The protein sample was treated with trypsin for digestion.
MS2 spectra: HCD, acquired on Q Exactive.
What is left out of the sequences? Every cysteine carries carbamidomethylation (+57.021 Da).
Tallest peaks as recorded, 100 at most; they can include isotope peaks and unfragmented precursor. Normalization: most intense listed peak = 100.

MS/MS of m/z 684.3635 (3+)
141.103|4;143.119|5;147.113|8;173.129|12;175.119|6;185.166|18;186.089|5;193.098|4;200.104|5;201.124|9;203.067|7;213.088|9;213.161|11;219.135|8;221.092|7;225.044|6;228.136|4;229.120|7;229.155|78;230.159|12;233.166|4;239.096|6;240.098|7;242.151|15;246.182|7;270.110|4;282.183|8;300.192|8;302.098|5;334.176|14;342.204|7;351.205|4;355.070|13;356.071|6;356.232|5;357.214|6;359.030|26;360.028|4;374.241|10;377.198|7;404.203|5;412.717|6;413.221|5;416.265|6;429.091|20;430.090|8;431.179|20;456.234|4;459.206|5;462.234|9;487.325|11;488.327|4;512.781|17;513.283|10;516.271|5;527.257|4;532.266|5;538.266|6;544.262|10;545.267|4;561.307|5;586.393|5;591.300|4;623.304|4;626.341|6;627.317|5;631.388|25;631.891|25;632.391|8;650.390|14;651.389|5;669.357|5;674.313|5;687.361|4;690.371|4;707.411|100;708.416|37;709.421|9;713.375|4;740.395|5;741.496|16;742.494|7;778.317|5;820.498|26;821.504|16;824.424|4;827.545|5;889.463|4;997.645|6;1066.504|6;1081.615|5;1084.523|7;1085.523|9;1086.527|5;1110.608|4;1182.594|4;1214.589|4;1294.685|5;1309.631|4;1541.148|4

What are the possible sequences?
LVSIEESPDGGFIGYLQVK, high

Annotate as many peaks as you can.
mz,ion
147.113,y1
185.166,a2
213.161,b2
229.155,y2-NH3
230.159,y2-NH3 isotope
246.182,y2
270.110,PDG internal
282.183,b3-H2O
300.192,b3
334.176,IGY internal
356.232,y3-H2O
357.214,y3-NH3
374.241,y3
462.234,GYLQ internal
487.325,y4
488.327,y4 isotope
650.390,y5
651.389,y5 isotope
707.411,y6
708.416,y6 isotope
709.421,y6 2nd isotope
820.498,y7
821.504,y7 isotope
1066.504,b11-H2O
1081.615,y10
1084.523,b11
1085.523,b11 isotope
1086.527,b11 2nd isotope